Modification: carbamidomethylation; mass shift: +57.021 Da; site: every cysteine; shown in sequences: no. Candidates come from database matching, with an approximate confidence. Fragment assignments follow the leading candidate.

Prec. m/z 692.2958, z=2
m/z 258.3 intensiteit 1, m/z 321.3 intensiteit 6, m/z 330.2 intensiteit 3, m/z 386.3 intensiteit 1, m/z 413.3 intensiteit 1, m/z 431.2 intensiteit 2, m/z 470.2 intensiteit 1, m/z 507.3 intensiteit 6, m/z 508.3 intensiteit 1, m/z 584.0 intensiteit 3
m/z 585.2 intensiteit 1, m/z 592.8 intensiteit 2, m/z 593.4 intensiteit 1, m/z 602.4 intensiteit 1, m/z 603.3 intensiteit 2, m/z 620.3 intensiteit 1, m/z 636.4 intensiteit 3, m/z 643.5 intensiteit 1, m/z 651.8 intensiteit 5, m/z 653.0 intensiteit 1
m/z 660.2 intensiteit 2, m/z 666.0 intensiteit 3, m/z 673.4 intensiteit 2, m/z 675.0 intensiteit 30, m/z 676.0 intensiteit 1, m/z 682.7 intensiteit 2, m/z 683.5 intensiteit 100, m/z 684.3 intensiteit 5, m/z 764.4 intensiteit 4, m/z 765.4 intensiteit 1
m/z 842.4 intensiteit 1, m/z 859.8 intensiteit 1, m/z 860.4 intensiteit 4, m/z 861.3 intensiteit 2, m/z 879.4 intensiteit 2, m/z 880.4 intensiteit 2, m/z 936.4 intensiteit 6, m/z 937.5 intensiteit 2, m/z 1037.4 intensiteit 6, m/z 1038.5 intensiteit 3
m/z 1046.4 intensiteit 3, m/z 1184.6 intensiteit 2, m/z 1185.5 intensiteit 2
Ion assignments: parent-H2O++ = 683.5; y8 = 936.4; y9 = 1037.4; y4 = 507.3; y3 = 321.3; b8-NH3 = 860.4; y6 = 764.4; y5 = 636.4; b9-NH3 = 1046.4; b3-NH3 = 330.2; y10-H2O++ = 584.0; y9 13C = 1038.5; b4-NH3 = 431.2; y8 13C = 937.5; b6-NH3 = 603.3; y10++ = 592.8; y10 = 1184.6; y10 13C = 1185.5; y6 13C = 765.4; y4 13C = 508.3; b6 = 620.3
ID: QAM[Oxidation]TGDQEWSSK (prob. 99%)
Theoretical neutral mass: 1382.5772 Da; Intensity explained: 70%; Bond coverage: 7 of 11; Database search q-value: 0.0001; Observed mass: 1382.577 Da; Residues the ladder does not order: Q1-A2, G5-D6, S10-K12

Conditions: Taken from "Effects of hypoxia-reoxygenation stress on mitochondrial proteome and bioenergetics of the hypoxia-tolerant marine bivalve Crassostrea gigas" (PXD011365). Taxon: Magallana gigas. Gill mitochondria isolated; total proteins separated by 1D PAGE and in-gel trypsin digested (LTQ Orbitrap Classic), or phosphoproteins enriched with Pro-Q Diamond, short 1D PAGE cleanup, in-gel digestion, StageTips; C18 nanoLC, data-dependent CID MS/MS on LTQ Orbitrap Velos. The sample: material: gill mitochondria; extract: phosphoprotein-enriched mitochondrial proteins. Peptides were produced with trypsin as the protease. Fragment m/z values are accurate only to about 0.5.